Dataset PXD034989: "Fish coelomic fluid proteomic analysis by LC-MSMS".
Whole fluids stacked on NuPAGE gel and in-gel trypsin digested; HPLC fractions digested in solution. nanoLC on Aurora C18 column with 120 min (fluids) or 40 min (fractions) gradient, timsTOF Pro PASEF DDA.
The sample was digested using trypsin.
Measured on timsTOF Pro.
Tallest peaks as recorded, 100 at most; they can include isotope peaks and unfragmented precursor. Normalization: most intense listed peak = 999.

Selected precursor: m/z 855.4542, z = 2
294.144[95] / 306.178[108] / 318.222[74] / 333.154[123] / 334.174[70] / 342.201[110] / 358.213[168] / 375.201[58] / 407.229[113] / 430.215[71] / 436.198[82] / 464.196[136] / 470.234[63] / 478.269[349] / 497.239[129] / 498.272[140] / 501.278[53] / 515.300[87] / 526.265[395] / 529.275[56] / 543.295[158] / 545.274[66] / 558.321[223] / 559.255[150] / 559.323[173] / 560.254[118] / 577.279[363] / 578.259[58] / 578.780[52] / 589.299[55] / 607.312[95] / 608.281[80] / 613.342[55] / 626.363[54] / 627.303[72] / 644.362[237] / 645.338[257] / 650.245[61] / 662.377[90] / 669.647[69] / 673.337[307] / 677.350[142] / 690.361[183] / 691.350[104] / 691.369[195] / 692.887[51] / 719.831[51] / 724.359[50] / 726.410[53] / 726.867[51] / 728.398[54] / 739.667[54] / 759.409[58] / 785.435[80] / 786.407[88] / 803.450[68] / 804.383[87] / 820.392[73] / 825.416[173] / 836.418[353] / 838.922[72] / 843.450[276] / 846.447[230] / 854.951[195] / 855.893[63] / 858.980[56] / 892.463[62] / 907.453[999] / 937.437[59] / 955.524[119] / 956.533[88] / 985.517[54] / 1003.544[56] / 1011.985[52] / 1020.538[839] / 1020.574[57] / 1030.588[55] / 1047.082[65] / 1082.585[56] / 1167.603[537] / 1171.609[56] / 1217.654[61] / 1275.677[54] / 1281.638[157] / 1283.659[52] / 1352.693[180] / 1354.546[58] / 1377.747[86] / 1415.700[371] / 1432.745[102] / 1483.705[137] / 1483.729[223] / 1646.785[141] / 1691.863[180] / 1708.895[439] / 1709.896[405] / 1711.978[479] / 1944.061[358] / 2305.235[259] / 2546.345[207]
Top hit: ILMANFLAQTEALM(ox)K, 99%
PTMs: oxidation on M14
Calculated mass: 1708.8892 Da
Mass error: +2.7 ppm
Explained intensity: 47%
Bonds covered: 11 of 14
Peak assignments: y2 at 294.144, int ANF at 333.154, b3 at 358.213, int NFL at 375.201, y3 at 407.229, int MANF at 464.196, y4 at 478.269, a5 at 515.300, b5-NH3 at 526.265, b5 at 543.295, y5-H2O at 589.299, y5 at 607.312, y6-CH4SO at 644.362, b6-NH3 at 673.337, b6 at 690.361, b7-H2O at 785.435, b7 at 803.450, y7 at 836.418, y8-CH4SO at 843.450, parent-H2O(2+) at 846.447, y8 at 907.453, y9-CH4SO at 956.533, b9-NH3 at 985.517, y9 at 1020.538, y10 at 1167.603, y11-CH4SO at 1217.654, y11 at 1281.638, y12 at 1352.693, y13 at 1483.729, parent at 1709.896